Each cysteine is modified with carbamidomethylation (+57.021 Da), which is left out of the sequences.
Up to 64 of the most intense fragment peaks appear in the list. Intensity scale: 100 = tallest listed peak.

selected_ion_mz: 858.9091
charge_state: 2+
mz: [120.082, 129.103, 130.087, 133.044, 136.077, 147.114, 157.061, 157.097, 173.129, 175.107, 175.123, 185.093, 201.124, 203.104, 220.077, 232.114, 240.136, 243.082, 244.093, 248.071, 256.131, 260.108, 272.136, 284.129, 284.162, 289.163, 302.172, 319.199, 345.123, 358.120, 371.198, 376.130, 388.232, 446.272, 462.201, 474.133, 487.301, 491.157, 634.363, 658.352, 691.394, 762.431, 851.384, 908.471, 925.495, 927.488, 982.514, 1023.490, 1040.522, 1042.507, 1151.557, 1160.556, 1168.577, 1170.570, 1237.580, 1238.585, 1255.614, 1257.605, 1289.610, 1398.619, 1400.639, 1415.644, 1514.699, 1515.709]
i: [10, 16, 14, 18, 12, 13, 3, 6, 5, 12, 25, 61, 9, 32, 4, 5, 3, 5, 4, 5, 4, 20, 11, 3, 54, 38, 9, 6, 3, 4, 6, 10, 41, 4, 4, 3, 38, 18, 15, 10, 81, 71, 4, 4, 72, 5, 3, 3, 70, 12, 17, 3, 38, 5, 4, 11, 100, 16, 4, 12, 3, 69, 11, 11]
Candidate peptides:
1) TTVCSQDYAGFVVNR [firm]
Elemental formula: C73H113N21O25S; Precursor mass error: +5.8 ppm; Cleavages seen: 12 of 14; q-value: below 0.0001; Residues the ladder does not order: N14-R15
Fragment ions: {"y2": 289.163, "y3": 388.232, "y4": 487.301, "y5": 634.363, "y6": 691.394, "y7": 762.431, "y8": 925.495, "y9": 1040.522, "y10": 1168.577, "y11": 1255.614, "y12": 1415.644, "y13": 1514.699, "b2": 203.104, "b3": 302.172, "b4": 462.201, "y2-NH3": 272.136, "y8-NH3": 908.471, "y9-NH3": 1023.490, "y10-NH3": 1151.557, "y11-NH3": 1238.585, "y12-NH3": 1398.619, "b2-H2O": 185.093, "b3-H2O": 284.162, "a2": 175.107, "int. TV-CO": 173.129, "int. TV": 201.124, "int. CS-CO": 220.077, "int. VC-CO": 232.114, "int. QD": 244.093, "int. CS": 248.071, "int. VC": 260.108, "int. CSQ-H2O": 358.120, "int. CSQ": 376.130, "int. CSQD": 491.157, "F immonium": 120.082, "C(cam) immonium": 133.044, "Y immonium": 136.077, "y13 M+1": 1515.709}

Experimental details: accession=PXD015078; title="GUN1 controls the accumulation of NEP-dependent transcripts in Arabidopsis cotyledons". The sample was obtained from Arabidopsis thaliana. Experimental condition: strain: Col-0; genotype: wild type; material: seedlings (cotyledons); treatment: lincomycin; time: 6 days after sowing; extract: soluble protein fraction. Proteins were cut into peptides with trypsin. For these measurements the instrument was Q Exactive.